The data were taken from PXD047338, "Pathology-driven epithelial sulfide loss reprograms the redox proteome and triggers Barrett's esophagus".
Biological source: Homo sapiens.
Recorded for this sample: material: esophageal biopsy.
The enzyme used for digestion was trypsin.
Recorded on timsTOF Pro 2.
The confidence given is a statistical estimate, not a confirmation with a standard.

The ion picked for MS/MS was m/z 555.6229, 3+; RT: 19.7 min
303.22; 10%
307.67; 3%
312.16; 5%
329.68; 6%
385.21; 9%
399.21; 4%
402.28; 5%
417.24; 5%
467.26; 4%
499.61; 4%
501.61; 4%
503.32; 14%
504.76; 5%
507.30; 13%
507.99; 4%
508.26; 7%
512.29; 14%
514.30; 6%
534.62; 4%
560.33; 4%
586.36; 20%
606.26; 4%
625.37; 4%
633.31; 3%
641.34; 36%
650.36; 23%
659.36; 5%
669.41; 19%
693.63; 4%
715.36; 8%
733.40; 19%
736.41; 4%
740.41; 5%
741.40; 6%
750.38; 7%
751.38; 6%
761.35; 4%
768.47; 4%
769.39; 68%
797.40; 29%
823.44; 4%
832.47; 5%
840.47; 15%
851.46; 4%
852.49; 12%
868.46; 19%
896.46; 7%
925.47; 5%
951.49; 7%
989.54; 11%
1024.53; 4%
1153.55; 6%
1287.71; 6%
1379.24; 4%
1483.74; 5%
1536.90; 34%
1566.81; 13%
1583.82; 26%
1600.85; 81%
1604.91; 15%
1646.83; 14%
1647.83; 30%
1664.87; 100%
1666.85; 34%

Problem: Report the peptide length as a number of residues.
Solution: A total of 13 residues.

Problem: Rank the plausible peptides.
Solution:
  QRVQEQVM(ox)M(ox)TVKR (prob. 99%)

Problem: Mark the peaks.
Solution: y2 = 303.22, y3 = 402.28, y4 = 503.32, y5 = 650.36, y6 = 797.40, y6^2 = 399.21, y7 = 896.46, y8 = 1024.53, y9 = 1153.55, b4 = 512.29, b5 = 641.34, b6 = 769.39, b6^2 = 385.21, b7 = 868.46, b8^2 = 508.26, y6-CH4SO = 733.40, y7-CH4SO = 832.47, b5-H2O^2 = 312.16, b6-H2O = 751.38, b8-CH4SO = 951.49, a6 = 741.40, a7 = 840.47

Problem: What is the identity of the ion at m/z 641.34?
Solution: The peak at m/z 641.34 is assigned to b5, which represents the first 5 residues (QRVQE), charge 1+.